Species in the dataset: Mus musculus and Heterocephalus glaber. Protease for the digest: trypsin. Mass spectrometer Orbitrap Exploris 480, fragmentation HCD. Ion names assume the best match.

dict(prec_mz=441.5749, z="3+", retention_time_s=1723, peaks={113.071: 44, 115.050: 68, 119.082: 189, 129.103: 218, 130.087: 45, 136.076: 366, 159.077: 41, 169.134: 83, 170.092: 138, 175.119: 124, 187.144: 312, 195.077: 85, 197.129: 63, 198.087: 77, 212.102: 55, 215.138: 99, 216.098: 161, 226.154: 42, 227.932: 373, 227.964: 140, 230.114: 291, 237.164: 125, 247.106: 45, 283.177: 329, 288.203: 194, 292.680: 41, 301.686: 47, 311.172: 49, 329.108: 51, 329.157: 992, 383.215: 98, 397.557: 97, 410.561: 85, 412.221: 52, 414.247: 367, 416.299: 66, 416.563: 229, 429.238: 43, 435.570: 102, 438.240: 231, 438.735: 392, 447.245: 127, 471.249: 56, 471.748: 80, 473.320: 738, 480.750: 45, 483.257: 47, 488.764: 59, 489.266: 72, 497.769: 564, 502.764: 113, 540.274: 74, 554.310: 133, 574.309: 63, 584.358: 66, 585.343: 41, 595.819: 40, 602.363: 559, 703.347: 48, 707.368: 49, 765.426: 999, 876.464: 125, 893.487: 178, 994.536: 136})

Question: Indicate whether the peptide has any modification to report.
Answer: Modifications to report: none.

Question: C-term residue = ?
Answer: The residue is arginine (R).

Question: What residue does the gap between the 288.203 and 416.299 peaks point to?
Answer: The match is lysine (K): gap 128.096, residue mass 128.095.

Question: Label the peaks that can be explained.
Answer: 175.119 (y1 +R), 288.203 (y2 +L), 416.299 (y3 +K), 473.320 (y4 +G), 237.164 (y4++), 602.363 (y5 +E), 301.686 (y5++), 765.426 (y6 +Y), 383.215 (y6++), 893.487 (y7 +Q), 447.245 (y7++), 994.536 (y8 +T), 497.769 (y8++), 554.310 (y9++ +L), 115.050 (b2 +GG), 216.098 (b3 +T), 584.358 (y5-H2O), 292.680 (y5-H2O++), 876.464 (y7-NH3), 438.240 (y7-H2O++), 438.735 (y7-NH3++), 488.764 (y8-H2O++), 198.087 (b3-H2O), 311.172 (b4-H2O), 412.221 (b5-H2O), 540.274 (b6-H2O), 703.347 (b7-H2O), 435.570 (prec-H2O+++), 159.077 (internal-GT), 187.144 (internal-TL-CO), 197.129 (internal-TL-H2O), 212.102 (internal-TQ-H2O), 215.138 (internal-TL), 230.114 (internal-TQ), 136.076 (immonium Y), 489.266 (y8-H2O++ isotope)

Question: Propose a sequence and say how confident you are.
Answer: {"GGTLTQYEGKLR": "99%"}

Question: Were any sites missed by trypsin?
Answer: The sequence shows 1: after K10.

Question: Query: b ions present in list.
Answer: b2 and b3.

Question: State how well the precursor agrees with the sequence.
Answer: Against the calculated m/z of 441.5736, the error is +2.9 ppm.

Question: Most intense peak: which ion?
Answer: What appears at m/z 765.426 is y6, namely the last 6 residues (YEGKLR), charge 1+.